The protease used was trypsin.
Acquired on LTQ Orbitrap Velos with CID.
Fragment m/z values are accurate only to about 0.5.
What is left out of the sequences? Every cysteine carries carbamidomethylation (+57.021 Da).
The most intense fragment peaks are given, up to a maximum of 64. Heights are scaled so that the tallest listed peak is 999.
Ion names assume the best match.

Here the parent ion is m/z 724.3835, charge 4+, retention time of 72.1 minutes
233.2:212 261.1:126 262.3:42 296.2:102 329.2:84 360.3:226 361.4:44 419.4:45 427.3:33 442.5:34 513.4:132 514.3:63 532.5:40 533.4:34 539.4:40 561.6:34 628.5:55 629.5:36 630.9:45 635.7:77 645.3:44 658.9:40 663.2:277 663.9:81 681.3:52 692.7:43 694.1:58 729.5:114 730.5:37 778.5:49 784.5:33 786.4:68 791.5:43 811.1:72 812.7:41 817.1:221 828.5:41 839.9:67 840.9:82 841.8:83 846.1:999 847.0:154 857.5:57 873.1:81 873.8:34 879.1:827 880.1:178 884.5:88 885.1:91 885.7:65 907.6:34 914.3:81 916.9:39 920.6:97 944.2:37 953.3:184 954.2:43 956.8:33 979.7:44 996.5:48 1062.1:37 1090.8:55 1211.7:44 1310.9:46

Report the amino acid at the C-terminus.
R (arginine).

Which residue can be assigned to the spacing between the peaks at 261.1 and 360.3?
The difference is 99.2, which corresponds to valine (V), residue mass 99.1.

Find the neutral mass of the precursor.
2893.505 Da. Working: subtract the proton mass 1.00728 from the m/z, then multiply by 4.

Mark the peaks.
- y3 +PGR, 329.2
- y5 +AI, 513.4
- y6 +D, 628.5
- y7 +T, 729.5
- y8 +K, 857.5
- y16^2+, 840.9
- y17^2+ +S, 884.5
- y18^2+ +H, 953.3
- y23^3+, 817.1
- y24^3+ +S, 846.1
- y25^3+ +V, 879.1
- b2 +M(+15.99)L, 261.1
- b3 +V, 360.3
- b7, 778.5
- b6-18, 645.3
- a2, 233.2
- y13^2+ or b6, 663.2
- b3 iso1, 361.4
- y7 iso1, 730.5

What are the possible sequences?
M(+15.99)LVSSEDVLHSWAVPSLGLKTDAIPGR
Posterior probability: 99%

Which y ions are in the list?
y3, y5, y6, y7, y8, y16, y17, y18, y23, y24 and y25.